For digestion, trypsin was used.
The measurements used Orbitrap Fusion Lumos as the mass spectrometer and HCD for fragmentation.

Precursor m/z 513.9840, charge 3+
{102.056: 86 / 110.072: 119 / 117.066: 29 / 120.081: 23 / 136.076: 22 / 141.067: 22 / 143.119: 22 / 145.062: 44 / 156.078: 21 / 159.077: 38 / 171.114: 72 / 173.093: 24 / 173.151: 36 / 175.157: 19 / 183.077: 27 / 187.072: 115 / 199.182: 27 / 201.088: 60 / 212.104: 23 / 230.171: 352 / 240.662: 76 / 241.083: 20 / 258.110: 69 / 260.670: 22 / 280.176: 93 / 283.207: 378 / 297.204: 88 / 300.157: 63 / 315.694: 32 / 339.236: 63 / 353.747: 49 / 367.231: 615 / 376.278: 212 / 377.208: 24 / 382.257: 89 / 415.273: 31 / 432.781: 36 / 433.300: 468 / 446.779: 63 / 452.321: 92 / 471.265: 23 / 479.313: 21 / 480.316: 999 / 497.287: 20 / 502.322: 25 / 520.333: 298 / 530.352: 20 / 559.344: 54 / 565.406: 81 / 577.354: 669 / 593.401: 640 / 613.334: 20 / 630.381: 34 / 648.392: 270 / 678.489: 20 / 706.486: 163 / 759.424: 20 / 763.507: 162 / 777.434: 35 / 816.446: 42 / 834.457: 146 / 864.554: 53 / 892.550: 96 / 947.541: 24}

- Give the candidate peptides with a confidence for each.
  - (+229.16)-HLILGEAGSGK(+229.16), probability 99%

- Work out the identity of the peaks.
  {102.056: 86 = imm(E) / 110.072: 119 = imm(H) / 117.066: 29 = internal GS-CO / 120.081: 23 = ? / 136.076: 22 = ? / 141.067: 22 = ? / 143.119: 22 = internal LG-CO / 145.062: 44 = internal GS / 156.078: 21 = ? / 159.077: 38 = internal GE-CO / 171.114: 72 = internal LG / 173.093: 24 = internal EA-CO / 173.151: 36 = ? / 175.157: 19 = ? / 183.077: 27 = internal EA-H2O / 187.072: 115 = internal GE / 199.182: 27 = ? / 201.088: 60 = internal EA / 212.104: 23 = ? / 230.171: 352 = intact tag / 240.662: 76 = b2++ / 241.083: 20 = ? / 258.110: 69 = internal GEA / 260.670: 22 = y3++ / 280.176: 93 = y4-H2O++ / 283.207: 378 = ? / 297.204: 88 = b3++ / 300.157: 63 = internal LGE / 315.694: 32 = y5-H2O++ / 339.236: 63 = a1+ / 353.747: 49 = b4++ / 367.231: 615 = b1+ / 376.278: 212 = y1+ / 377.208: 24 = ? / 382.257: 89 = b5++ / 415.273: 31 = ? / 432.781: 36 = ? / 433.300: 468 = y2+ / 446.779: 63 = b6++ / 452.321: 92 = a2+ / 471.265: 23 = ? / 479.313: 21 = ? / 480.316: 999 = b2+ / 497.287: 20 = ? / 502.322: 25 = y3-H2O+ / 520.333: 298 = y3+ / 530.352: 20 = ? / 559.344: 54 = y4-H2O+ / 565.406: 81 = a3+ / 577.354: 669 = y4+ / 593.401: 640 = b3+ / 613.334: 20 = ? / 630.381: 34 = y5-H2O+ / 648.392: 270 = y5+ / 678.489: 20 = a4+ / 706.486: 163 = b4+ / 759.424: 20 = y6-H2O+ / 763.507: 162 = b5+ / 777.434: 35 = y6+ / 816.446: 42 = y7-H2O+ / 834.457: 146 = y7+ / 864.554: 53 = a6+ / 892.550: 96 = b6+ / 947.541: 24 = y8+}

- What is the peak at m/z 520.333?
  m/z 520.333 represents y3+, namely the last 3 residues (SGK), charge 1+.

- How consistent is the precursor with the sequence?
  Calc. m/z 513.9802, error +7.5 ppm.

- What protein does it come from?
  Uncharacterized protein (Dhaf_0837, B8FX14), residues 16 to 26.

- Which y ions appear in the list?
  y1, y2, y3, y4, y5, y6, y7 and y8.